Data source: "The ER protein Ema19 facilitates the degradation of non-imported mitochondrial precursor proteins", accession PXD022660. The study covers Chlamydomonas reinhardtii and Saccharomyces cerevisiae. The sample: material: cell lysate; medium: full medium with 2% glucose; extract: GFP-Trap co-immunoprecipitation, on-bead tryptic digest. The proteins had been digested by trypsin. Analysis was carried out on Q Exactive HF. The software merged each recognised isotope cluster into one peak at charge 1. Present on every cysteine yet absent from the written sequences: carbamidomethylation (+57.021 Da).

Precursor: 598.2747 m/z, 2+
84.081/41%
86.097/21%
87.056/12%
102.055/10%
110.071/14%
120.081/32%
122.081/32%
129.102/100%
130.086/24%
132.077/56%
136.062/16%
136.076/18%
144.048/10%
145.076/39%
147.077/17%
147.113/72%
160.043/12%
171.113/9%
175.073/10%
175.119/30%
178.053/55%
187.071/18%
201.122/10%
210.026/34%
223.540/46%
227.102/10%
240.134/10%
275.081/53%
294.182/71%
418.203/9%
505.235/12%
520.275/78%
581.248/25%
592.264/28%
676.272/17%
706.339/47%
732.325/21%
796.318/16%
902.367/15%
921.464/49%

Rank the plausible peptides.
NCSKGEPEFK (very high, 99%)

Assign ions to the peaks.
{"y1-H2O": 129.102, "y4": 520.275, "y1": 147.113, "y2": 294.182, "b2": 275.081, "y8": 921.464, "y6": 706.339, "imm K-NH3": 84.081, "imm F": 120.081, "y1-NH3": 130.086, "b6": 676.272, "b8": 902.367, "a1": 87.056, "imm E": 102.055}